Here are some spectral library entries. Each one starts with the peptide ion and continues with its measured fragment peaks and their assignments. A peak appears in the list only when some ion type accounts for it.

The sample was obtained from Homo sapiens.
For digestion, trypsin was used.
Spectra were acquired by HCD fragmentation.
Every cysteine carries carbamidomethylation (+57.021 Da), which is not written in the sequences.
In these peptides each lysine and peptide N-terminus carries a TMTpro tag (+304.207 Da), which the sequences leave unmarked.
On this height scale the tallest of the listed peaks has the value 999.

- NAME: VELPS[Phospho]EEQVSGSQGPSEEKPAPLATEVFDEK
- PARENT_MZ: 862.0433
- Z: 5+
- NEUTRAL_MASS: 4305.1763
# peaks
120.080 ... 264 (Imm-F)
145.060 ... 27 (int SG)
155.081 ... 41 (int GP)
167.081 ... 61 (int PS-H2O)
169.097 ... 70 (int PA)
183.149 ... 125 (int LP-CO)
185.091 ... 28 (int PS)
211.144 ... 83 (int LP)
231.097 ... 46 (int TE)
240.097 ... 32 (int EQ-H2O)
258.108 ... 31 (int EQ)
263.102 ... 53 (int FD)
266.149 ... 35 (int PAP)
282.180 ... 73 (int APL)
305.213 ... 144 (intact tag)
376.287 ... 45 (a_1)
379.233 ... 41 (int PAPL)
404.282 ... 112 (b_1)
450.270 ... 39 (int PAPLA)
451.318 ... 436 (y_1)
471.266 ... 83 (y_5^2+)
512.269 ... 52 (int PLATE)
533.324 ... 392 (b_2)
535.786 ... 95 (y_6^2+)
562.350 ... 135 (y_2-H2O)
580.361 ... 341 (y_2)
601.398 ... 43 (int KPA)
611.339 ... 28 (int PLATEV)
618.413 ... 82 (a_3)
646.408 ... 999 (b_3)
651.199 ... 33 (int PS[Phospho]EEQ)
677.380 ... 29 (y_3-H2O)
691.391 ... 33 (int EEK)
695.387 ... 450 (y_3)
778.423 ... 36 (int SEEK)
812.484 ... 41 (b_5-H3PO4)
824.444 ... 34 (y_4-H2O)
842.455 ... 443 (y_4)
875.477 ... 72 (int PSEEK)
941.523 ... 203 (y_5)
1070.564 ... 192 (y_6)
1168.542 ... 59 (b_7)
1171.619 ... 32 (y_7)
1198.625 ... 84 (b_8-H3PO4)
1242.650 ... 32 (y_8)
1296.599 ... 32 (b_8)
1297.689 ... 56 (b_9-H3PO4)
Confidence: firm

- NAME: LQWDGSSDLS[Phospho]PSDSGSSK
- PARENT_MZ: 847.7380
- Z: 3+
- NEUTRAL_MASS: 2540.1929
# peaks
145.060 ... 79 (int GS)
157.060 ... 67 (int SS-H2O)
157.097 ... 169 (int PS-CO)
159.091 ... 283 (Imm-W)
167.081 ... 459 (int PS-H2O)
175.071 ... 60 (int SS)
185.092 ... 161 (int PS)
203.066 ... 79 (int SD)
265.057 ... 63 (int S[Phospho]P)
272.087 ... 65 (int SSD-H2O)
282.108 ... 109 (int PSD-H2O)
290.097 ... 53 (int SSD)
300.118 ... 193 (int PSD)
302.113 ... 72 (int WD)
305.213 ... 285 (intact tag)
387.150 ... 89 (int PSDS)
390.302 ... 222 (a_1)
418.297 ... 744 (b_1)
451.318 ... 585 (y_1)
518.360 ... 72 (a_2)
525.771 ... 113 (y_8-H2O^2+)
534.776 ... 456 (y_8^2+)
538.350 ... 799 (y_2)
546.355 ... 999 (b_2)
569.287 ... 292 (y_9-H3PO4^2+)
625.382 ... 538 (y_3)
625.828 ... 72 (y_10-H3PO4^2+)
664.392 ... 85 (y_4-H2O)
682.403 ... 912 (y_4)
704.439 ... 123 (a_3)
732.433 ... 326 (b_3)
751.424 ... 102 (y_5-H2O)
769.434 ... 839 (y_5)
815.075 ... 69 (precursor-H3PO4^3+)
815.410 ... 137 (precursor-H3PO4^3+ isotope)
866.448 ... 79 (y_6-H2O)
884.461 ... 478 (y_6)
904.482 ... 285 (b_5)
953.483 ... 108 (y_7-H2O)
963.518 ... 84 (a_6)
971.493 ... 519 (y_7)
991.513 ... 338 (b_6)
1050.543 ... 68 (y_8-H2O)
1060.533 ... 94 (b_7-H2O)
1068.545 ... 244 (y_8)
1078.545 ... 179 (b_7)
1137.568 ... 76 (y_9-H3PO4)
1175.560 ... 79 (b_8-H2O)
1193.572 ... 764 (b_8)
1250.649 ... 55 (y_10-H3PO4)
1306.655 ... 148 (b_9)
1307.657 ... 164 (b_9 isotope)
1375.675 ... 432 (b_10-H3PO4)
Confidence: firm